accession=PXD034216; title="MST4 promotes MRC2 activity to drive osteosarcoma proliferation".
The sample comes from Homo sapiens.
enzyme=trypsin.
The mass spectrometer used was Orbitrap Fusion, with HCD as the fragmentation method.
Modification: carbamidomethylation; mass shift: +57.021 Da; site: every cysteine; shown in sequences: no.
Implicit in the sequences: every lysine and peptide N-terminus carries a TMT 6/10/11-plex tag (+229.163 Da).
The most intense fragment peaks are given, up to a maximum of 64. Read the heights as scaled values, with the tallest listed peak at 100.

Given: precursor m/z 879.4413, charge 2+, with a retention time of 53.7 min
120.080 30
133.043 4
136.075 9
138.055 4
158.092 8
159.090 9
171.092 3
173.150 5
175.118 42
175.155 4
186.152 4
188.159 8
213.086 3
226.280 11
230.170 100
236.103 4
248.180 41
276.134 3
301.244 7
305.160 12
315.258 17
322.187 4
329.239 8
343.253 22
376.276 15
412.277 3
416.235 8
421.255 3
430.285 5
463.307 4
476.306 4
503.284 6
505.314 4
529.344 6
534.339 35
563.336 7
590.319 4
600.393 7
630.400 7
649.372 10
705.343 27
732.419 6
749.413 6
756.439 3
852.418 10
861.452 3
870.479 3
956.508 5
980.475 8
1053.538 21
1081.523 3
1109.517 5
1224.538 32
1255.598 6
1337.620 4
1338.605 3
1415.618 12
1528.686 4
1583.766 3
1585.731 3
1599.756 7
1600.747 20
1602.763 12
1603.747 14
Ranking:
1) LCSDFQEDIVFR (secure)
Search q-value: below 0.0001
Protein: Mitofusin-1 (MFN1, Q8IWA4)
Measured neutral mass: 1756.868 Da
Peak labels: y1 (175.118), y2 (322.187), y3 (421.255), y4 (534.339), y5 (649.372), y8 (1053.538), y10 (1255.598), y11 (1415.618), b1 (343.253), b2 (503.284), b3 (590.319), b4 (705.343), b5 (852.418), b6 (980.475), b7 (1109.517), b8 (1224.538), b9 (1337.620), b11 (1583.766), y1-NH3 (158.092), y2-NH3 (305.160), a1 (315.258), a7 (1081.523), int(FQ) (276.134), imm. F (120.080), imm. C(cam) (133.043), tag ion (230.170)